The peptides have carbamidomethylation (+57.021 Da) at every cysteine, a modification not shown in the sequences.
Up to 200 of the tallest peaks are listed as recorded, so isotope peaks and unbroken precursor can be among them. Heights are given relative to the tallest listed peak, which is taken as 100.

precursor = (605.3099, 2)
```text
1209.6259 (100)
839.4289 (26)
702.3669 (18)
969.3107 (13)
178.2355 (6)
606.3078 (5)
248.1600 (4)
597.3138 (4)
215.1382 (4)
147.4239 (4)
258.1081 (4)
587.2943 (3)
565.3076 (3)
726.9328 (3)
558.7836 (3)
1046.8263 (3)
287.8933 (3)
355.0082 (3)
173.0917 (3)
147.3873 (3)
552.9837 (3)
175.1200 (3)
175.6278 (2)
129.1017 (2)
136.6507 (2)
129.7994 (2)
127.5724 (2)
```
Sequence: DAALHAAQWAR (fairly confident)
Mods: none
Calculated monoisotopic mass: 1208.6051 Da
Matched intensity: 22%
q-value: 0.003
Measured neutral mass: 1208.605 Da
Residues whose order the peaks leave open: D1-A3, A6-A10
Peak identities: 839.4289 (y7), 702.3669 (y6), 258.1081 (b3), 175.1200 (y1)

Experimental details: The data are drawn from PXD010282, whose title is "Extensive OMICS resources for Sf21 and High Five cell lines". Species in the dataset: Spodoptera frugiperda and Trichoplusia ni. Experimental condition: strain: High Five; material: cells; extract: tryptic peptides, high pH reversed-phase prefractionated; method: MaxQuant Andromeda peak list, HCD FTMS. The proteins were cleaved with trypsin. These are deconvoluted peaks, so an ion of higher charge, the precursor included, can appear at its 1+ m/z.